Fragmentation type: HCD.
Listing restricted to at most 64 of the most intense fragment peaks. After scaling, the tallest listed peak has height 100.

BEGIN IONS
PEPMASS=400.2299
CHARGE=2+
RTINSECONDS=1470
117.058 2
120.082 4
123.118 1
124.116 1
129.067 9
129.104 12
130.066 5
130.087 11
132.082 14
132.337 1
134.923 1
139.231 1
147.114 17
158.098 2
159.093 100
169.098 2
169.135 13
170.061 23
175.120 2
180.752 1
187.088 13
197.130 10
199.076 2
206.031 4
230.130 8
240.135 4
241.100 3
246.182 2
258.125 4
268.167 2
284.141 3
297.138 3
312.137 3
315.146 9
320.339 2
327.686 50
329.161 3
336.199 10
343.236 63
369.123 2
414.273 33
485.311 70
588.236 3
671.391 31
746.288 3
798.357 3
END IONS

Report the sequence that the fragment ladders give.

The precursor, m/z 400.2299 with charge state 2+, has neutral mass 798.445 Da.

y series, reading in from the C-terminus, initial value water plus a proton (19.018):
y1 147.114: +128.096 = K
y2 246.182: +99.068 = V
y3 343.236: +97.054 = P
y4 414.273: +71.037 = A
y5 485.311: +71.038 = A
y6 671.391: +186.080 = W
MH+ minus the last y ion: 128.06 = possibly Q, or A + G (order not shown)

With a proton (1.007) as the starting point, the b ladder from the N-terminus reads:
b ion 129.067: +128.060 = possibly Q, or A + G (order not shown)
b ion 315.146: +186.079 = W

These steps get as far as (128.060 Da)WAAPVK, leaving the gaps open.

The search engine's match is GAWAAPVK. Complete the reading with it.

128.060 = GA (calculated 128.059)
Peptide mass: 798.439 Da (calculated).

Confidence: 0.99
Fragment assignments: imm. W = 159.093, y5+ = 485.311, y3+ = 343.236, y6-NH3++ = 327.686, y4+ = 414.273, y6+ = 671.391, y1+ = 147.114, int(PV-CO) = 169.135, y1-H2O+ = 129.104, y1-NH3+ = 130.087, int(PV) = 197.130, y6++ = 336.199, b3+ = 315.146, b2+ = 129.067, int(AW-CO) = 230.130, int(AAP) = 240.135, int(AW) = 258.125, int(AWA) = 329.161, b3-H2O+ = 297.138, int(AP) = 169.098, y2+ = 246.182, int(APV) = 268.167